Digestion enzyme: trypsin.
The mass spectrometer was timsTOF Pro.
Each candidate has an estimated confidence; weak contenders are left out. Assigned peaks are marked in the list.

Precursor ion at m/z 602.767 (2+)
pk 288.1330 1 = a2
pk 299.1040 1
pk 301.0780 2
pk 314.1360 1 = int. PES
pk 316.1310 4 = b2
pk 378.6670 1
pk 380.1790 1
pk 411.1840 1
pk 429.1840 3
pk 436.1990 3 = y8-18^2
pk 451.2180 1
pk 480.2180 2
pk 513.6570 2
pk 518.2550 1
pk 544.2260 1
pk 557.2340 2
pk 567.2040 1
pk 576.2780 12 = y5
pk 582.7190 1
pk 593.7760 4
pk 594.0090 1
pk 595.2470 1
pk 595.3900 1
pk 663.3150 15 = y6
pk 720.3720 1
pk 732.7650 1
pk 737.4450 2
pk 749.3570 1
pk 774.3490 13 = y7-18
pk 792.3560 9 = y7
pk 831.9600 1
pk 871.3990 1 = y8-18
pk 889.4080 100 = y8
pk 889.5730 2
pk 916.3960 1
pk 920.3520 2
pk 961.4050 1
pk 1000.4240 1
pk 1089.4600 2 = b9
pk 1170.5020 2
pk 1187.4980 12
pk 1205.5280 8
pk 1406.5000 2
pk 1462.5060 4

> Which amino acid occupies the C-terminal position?
P, that is, proline.

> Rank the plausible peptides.
WEPESPPEHP (99%)

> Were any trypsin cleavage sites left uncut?
It has none.